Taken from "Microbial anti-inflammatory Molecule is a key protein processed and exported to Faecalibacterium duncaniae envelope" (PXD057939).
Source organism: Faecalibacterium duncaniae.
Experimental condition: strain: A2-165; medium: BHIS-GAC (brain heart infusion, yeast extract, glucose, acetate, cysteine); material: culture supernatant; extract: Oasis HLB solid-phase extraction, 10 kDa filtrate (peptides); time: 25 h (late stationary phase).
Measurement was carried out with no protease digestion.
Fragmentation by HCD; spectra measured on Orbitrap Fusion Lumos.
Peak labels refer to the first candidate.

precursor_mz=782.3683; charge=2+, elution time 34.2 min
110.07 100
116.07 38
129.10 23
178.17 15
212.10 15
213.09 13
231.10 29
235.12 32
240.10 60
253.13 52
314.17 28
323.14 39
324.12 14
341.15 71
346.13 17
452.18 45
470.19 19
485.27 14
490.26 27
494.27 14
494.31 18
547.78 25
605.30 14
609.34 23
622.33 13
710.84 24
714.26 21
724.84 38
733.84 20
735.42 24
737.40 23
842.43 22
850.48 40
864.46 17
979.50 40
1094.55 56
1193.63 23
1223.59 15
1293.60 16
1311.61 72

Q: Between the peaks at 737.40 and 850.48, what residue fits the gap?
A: The spacing of 113.08 matches leucine or isoleucine (L/I), whose residue mass is 113.08.

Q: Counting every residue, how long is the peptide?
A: A total of 13 residues.

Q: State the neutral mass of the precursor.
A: 1562.722 Da [(m/z − 1.00728) × 2].

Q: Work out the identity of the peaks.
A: y1 = 116.07, y2 = 253.13, y4 = 494.31, y5 = 609.34, y6 = 737.40, y7 = 850.48, y8^2+ = 490.26, y9 = 1094.55, y9^2+ = 547.78, y10 = 1223.59, b2 = 240.10, b3 = 341.15, b4 = 470.19, b6 = 714.26, b11 = 1311.61, b12^2+ = 724.84, y2-18 = 235.12, b3-18 = 323.14, b3-17 = 324.12, b4-18 = 452.18, b11-18 = 1293.60, a2 = 212.10, internal TE-18 = 213.09, internal TE = 231.10, internal TED = 346.13, internal LQDK = 485.27, internal DKIH = 494.27, imm. H = 110.07

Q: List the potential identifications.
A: (-17.03)-QQTEDELQDKIHP [near certain]